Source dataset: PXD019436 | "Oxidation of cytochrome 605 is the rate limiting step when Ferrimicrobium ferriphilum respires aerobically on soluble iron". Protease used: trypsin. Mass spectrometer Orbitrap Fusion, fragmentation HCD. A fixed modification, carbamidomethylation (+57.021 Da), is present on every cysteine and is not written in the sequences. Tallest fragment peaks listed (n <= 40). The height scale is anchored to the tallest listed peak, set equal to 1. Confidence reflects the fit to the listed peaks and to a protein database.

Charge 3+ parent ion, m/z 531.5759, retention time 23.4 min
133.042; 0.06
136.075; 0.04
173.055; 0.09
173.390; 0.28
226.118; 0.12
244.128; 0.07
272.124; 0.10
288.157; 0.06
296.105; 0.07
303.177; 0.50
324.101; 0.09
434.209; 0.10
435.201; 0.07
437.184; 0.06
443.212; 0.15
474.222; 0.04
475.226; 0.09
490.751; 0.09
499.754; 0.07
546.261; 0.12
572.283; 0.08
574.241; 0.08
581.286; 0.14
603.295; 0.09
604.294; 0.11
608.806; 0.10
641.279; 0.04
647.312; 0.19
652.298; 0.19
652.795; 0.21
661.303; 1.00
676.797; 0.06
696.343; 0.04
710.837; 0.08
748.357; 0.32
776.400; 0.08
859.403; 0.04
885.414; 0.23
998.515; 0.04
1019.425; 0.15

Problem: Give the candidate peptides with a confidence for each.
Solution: DGVCYLHTTAGDQR
Certainty: 0.99

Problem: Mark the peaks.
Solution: 303.177 y2; 475.226 y4; 546.261 y5; 647.312 y6; 748.357 y7; 885.414 y8; 443.212 y8^2; 499.754 y9^2; 581.286 y10^2; 661.303 y11^2; 710.837 y12^2; 173.055 b2; 272.124 b3; 434.209 y8-18^2; 490.751 y9-18^2; 572.283 y10-18^2; 652.298 y11-18^2; 244.128 a3; 296.105 CY-28 internal; 324.101 CY internal; 437.184 CYL internal; 574.241 CYLH internal; 133.042 imm C(cam); 136.075 imm Y; 652.795 y11-18^2+i

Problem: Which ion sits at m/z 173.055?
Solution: Ion b2 is the peak at m/z 173.055: the first 2 residues (DG), charge 1+.